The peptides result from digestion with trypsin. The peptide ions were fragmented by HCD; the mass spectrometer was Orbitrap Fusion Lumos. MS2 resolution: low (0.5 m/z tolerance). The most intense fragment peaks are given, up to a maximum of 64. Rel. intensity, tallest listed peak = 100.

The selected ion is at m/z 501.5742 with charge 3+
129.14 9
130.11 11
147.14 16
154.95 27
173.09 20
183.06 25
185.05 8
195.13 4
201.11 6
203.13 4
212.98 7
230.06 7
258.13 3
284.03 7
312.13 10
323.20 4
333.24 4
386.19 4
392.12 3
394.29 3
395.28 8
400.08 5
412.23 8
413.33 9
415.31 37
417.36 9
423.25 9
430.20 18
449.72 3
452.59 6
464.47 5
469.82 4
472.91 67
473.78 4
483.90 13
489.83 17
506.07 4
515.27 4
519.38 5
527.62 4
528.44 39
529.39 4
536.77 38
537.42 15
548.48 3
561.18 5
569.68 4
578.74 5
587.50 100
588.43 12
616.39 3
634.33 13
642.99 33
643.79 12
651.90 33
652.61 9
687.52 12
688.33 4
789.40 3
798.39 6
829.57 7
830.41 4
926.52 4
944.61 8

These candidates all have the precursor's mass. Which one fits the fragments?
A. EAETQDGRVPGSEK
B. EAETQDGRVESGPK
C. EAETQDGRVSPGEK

C, which is EAETQDGRVSPGEK.

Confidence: 99%
Explained peaks:
  587.50 y11^2
  472.91 y9^2
  536.77 y10^2
  415.31 y8^2
  651.90 y12^2
  642.99 y12-18^2
  183.06 b2-18
  173.09 a2
  430.20 y4
  147.14 y1
  687.52 y13^2
  130.11 y1-17
  312.13 b3-18
  129.14 y1-18
  413.33 y4-17 or b4-18
  944.61 y9
  412.23 y4-18
  829.57 y8
  201.11 b2
  830.41 y8+i
  333.24 y3
  616.39 y6